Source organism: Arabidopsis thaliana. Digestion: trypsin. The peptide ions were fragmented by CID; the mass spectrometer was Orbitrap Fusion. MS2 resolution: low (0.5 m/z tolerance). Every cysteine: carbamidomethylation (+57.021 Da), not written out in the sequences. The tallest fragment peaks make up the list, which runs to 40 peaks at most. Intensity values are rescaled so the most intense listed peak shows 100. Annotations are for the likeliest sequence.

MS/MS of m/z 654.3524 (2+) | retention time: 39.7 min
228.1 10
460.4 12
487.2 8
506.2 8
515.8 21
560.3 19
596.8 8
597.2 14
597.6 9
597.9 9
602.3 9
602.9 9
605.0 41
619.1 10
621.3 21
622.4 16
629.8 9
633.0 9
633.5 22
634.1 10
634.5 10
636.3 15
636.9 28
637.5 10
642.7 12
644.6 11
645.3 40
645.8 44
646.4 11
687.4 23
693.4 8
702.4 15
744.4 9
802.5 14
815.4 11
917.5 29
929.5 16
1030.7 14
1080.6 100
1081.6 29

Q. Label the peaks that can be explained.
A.
487.2,y5
687.4,y7 +SL
802.5,y8 +D
917.5,y9 +D
1080.6,y10 +Y
605.0,y11²⁺ +K
228.1,b2 +VK
506.2,b4 +YD
621.3,b5 +D
645.3,p-H2O²⁺
1081.6,y10 13C

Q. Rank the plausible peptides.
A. VKYDDSLAAGLR
Estimated probability: 99%

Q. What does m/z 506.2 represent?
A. The m/z 506.2 peak is b4, meaning the first 4 residues (VKYD), charge 1+.

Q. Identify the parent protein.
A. Aminopeptidase M1 (APM1, Q8VZH2), residues 549 to 560; it is shared, with other genes numbering 1.

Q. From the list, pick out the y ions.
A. y5, y7, y8, y9, y10 and y11.

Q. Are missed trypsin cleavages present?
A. 1 left uncut: after K2.